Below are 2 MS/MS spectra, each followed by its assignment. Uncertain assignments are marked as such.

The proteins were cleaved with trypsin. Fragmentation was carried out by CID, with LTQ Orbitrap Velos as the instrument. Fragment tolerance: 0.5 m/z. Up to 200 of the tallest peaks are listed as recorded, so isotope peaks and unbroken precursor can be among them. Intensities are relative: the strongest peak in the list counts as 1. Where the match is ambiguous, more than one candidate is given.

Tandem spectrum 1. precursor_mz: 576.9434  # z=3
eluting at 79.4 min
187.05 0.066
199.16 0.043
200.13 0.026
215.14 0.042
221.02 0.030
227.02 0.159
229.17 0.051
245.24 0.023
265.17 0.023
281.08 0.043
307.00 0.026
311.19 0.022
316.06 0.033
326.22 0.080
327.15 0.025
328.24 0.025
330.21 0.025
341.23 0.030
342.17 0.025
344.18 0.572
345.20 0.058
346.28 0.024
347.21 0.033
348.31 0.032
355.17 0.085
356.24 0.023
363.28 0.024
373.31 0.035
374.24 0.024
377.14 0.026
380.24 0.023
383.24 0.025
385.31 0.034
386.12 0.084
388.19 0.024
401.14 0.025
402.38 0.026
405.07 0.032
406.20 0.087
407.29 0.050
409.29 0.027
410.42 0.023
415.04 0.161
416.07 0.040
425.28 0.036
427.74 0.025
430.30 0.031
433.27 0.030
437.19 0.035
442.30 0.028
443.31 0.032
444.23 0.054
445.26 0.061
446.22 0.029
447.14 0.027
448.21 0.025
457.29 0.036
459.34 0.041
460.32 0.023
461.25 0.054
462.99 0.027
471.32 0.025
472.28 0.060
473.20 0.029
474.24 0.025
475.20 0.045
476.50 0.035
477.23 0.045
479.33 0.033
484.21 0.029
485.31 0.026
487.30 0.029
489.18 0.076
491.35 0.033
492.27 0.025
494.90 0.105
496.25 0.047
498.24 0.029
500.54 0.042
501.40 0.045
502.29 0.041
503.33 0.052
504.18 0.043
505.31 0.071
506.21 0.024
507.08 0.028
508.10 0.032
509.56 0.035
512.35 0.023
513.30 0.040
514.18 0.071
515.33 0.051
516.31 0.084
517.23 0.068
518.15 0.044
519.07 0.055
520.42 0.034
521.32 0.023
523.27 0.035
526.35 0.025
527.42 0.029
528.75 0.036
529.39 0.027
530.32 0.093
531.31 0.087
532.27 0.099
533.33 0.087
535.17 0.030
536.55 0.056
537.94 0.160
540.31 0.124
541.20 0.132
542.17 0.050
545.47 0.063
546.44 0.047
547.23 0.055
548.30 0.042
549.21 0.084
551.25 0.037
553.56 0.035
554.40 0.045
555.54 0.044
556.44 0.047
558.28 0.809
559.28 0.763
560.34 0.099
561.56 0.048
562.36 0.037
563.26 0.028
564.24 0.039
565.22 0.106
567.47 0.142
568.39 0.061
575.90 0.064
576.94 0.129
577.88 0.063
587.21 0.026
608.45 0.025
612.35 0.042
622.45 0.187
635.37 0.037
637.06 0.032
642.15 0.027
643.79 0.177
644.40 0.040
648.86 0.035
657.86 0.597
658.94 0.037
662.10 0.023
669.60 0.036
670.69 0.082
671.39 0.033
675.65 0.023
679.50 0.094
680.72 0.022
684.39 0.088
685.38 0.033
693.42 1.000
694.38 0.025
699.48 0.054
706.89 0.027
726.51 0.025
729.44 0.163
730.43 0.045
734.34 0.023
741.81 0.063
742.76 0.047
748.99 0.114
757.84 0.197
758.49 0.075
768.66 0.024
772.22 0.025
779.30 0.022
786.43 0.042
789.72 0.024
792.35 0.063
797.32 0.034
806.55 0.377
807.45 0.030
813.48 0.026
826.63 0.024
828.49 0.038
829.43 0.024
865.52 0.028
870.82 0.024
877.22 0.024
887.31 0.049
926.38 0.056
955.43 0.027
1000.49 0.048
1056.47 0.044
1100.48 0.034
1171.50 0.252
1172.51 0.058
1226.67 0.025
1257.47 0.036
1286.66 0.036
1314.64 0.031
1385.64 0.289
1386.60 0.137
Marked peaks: 344.18 y3 +PEV, 415.04 y4 +A, 729.44 y7 +KDA, 1171.50 y11, 757.84 y14^2 +DDL, 215.14 b2 +DV, 330.21 b3 +D, 558.28 b5 +DL, 887.31 b8 +VDD, 1000.49 b9 +I, 565.22 b10^2 +K, 622.45 b11^2 +D, 1314.64 b12 +A, 657.86 b12^2, 1385.64 b13 +A, 693.42 b13^2, 806.55 b15^2 +PE, 748.99 y14-H2O^2, 540.31 b5-H2O, 684.39 b13-H2O^2, 530.32 a5, 416.07 y4 isotope, 730.43 y7 isotope, 1172.51 y11 isotope, 1386.60 b13 isotope
Suggested sequence: DVDDLVDDIKDAAPEV
Confidence: 99%
Other candidates: n/a

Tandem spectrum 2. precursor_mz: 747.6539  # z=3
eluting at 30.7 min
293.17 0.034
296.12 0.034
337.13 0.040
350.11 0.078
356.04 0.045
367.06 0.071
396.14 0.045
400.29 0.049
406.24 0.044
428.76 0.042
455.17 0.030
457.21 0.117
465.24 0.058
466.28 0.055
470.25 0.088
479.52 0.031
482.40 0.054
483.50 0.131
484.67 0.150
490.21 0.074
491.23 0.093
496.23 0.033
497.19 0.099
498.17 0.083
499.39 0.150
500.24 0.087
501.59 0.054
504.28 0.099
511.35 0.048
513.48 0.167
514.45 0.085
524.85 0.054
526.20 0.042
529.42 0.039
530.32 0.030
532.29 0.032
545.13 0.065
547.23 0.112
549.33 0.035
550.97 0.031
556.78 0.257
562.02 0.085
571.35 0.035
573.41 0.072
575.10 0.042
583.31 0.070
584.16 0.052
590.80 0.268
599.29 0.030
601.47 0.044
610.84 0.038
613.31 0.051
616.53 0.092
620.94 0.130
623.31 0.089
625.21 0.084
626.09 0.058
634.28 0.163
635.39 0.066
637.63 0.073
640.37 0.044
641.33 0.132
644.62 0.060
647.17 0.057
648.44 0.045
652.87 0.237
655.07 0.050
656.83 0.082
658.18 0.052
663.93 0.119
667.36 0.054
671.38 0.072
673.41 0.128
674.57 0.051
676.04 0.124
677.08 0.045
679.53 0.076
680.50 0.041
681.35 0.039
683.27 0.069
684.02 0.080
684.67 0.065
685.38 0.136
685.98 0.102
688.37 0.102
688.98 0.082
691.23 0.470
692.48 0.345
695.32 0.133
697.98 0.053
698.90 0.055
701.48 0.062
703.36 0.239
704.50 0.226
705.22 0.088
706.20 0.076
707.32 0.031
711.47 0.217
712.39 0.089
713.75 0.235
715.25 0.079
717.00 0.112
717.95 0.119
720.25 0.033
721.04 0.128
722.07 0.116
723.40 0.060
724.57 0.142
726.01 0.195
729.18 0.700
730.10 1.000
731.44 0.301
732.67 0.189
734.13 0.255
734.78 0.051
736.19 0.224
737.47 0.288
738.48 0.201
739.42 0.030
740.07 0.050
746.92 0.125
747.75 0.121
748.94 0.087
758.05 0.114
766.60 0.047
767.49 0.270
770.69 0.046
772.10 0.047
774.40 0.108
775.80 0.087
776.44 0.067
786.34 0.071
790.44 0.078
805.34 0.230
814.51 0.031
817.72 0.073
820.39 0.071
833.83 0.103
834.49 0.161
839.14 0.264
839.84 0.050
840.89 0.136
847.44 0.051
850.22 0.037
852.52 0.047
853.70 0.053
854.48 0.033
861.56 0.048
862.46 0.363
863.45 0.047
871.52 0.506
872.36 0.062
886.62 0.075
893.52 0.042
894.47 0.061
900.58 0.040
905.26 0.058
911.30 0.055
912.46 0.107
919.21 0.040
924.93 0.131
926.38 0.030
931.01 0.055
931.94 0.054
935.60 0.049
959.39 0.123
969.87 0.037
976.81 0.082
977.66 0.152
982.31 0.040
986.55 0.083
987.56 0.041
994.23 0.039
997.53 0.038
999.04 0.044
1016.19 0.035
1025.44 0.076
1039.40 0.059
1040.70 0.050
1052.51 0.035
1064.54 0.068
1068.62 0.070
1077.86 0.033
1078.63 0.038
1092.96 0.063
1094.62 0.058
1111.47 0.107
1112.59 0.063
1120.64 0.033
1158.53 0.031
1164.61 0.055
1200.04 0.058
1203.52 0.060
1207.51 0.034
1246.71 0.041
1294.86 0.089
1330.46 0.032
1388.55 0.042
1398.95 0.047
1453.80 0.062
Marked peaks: none made
Suggested sequence: none found